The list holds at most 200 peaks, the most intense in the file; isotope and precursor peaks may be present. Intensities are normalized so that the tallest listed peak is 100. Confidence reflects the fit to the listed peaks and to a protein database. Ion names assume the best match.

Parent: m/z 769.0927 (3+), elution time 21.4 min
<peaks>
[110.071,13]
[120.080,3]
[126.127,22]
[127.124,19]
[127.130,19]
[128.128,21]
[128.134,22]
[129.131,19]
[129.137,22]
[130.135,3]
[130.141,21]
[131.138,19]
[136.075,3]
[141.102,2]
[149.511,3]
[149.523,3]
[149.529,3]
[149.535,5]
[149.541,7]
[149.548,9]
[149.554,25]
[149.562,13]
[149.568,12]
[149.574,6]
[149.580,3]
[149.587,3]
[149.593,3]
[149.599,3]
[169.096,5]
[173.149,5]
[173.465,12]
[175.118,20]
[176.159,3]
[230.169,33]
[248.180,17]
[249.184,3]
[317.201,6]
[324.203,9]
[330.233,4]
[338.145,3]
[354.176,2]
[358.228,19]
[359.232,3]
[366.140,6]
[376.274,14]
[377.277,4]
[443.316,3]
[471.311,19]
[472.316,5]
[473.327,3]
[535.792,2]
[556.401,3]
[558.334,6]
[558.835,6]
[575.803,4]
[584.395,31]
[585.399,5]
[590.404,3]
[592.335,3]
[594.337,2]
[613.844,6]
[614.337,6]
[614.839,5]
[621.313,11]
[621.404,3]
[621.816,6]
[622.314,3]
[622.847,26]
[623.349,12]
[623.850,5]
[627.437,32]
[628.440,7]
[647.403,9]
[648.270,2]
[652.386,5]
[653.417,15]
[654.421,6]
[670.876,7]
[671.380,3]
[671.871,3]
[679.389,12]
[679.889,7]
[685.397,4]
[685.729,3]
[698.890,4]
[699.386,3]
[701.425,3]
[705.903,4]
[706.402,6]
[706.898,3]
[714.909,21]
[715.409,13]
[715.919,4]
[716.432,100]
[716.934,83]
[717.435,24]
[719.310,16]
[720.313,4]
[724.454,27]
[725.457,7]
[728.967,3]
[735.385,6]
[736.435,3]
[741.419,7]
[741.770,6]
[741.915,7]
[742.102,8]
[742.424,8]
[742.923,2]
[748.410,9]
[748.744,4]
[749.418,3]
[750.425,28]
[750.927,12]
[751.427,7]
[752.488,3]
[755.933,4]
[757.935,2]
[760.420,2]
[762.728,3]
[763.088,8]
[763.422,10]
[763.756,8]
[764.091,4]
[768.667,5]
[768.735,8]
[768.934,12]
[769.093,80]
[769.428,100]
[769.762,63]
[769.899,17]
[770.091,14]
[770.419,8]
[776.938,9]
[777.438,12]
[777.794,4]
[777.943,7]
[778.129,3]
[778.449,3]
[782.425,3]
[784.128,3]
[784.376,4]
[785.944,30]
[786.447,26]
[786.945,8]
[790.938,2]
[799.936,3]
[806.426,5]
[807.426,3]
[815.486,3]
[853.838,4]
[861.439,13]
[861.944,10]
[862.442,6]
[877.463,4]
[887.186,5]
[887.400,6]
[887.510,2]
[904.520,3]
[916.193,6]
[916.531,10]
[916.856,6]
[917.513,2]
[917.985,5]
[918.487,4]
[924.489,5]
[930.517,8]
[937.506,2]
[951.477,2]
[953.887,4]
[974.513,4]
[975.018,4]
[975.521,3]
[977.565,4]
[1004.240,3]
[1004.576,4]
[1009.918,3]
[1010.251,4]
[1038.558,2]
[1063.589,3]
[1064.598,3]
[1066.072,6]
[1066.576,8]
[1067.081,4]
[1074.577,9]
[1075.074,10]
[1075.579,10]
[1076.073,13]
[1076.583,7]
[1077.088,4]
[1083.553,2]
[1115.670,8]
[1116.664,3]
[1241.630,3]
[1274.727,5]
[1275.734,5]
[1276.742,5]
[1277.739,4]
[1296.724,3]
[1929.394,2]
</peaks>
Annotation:
175.118: y1
647.403: y3
324.203: y3++
930.517: y6
594.337: y8++
622.847: y9++
679.389: y10++
714.909: y11++
750.425: y12++
785.944: y13++
861.439: y14++
917.985: y15++
358.228: b1
471.311: b2
584.395: b3
735.385: b4
806.426: b5
877.463: b6
1066.072: b16++
613.844: y9-H2O++
614.337: y9-NH3++
670.876: y10-NH3++
705.903: y11-H2O++
741.419: y12-H2O++
741.915: y12-NH3++
776.938: y13-H2O++
777.438: y13-NH3++
330.233: a1
443.316: a2
556.401: a3
763.088: parent-H2O+++
769.093: parent+++
230.169: cleaved tag
126.127: reporter ion
127.124: reporter ion
127.130: reporter ion
128.128: reporter ion
128.134: reporter ion
129.131: reporter ion
129.137: reporter ion
130.135: reporter ion
130.141: reporter ion
131.138: reporter ion
359.232: b1 M+1
472.316: b2 M+1
585.399: b3 M+1
614.839: y9-NH3++ M+1
623.349: y9++ M+1
623.850: y9++ M+2
671.380: y10-NH3++ M+1
679.889: y10++ M+1
706.402: y11-H2O++ M+1
706.898: y11-H2O++ M+2
715.409: y11++ M+1
750.927: y12++ M+1
751.427: y12++ M+2
763.422: parent-H2O+++ M+1
763.756: parent-H2O+++ M+2
764.091: parent-H2O+++ M+3
769.428: parent+++ M+1
769.762: parent+++ M+2
770.091: parent+++ M+3
777.943: y13-NH3++ M+1
778.449: y13-NH3++ M+2
786.447: y13++ M+1
786.945: y13++ M+2
807.426: b5 M+1
861.944: y14++ M+1
862.442: y14++ M+2
918.487: y15++ M+1
1066.576: b16++ M+1
1067.081: b16++ M+2
Proposed peptides: {"[+229.1629]-QLLC[+47.9847]AAAIGTRPADK[+229.1629]DR": 0.90}
Mods: a TMT 6/10/11-plex tag on the N-terminus, trioxidation on C4 and a TMT 6/10/11-plex tag on K15; Molecular formula: C91[13C]8H171N27[15N]2O31S; Share of listed intensity explained: 52%; From protein: Inosine-5'-monophosphate dehydrogenase (CTHT_0060430, G0SF13); Location: 259-275; Order not shown by the fragments: T10-R11, P12-D14, K15-D16

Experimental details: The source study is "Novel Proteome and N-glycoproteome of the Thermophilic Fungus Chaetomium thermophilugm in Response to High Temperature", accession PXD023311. Origin (species): Thermochaetoides thermophila. Experimental condition: strain: CGMCC 3.17990; material: mycelium; medium: CCM medium; time: 3 days growth; temperature: 30, 50 and 55 °C mixed in one TMT set; fraction: 12. Protease for the digest: trypsin. Which instrument and fragmentation? Q Exactive Plus and HCD.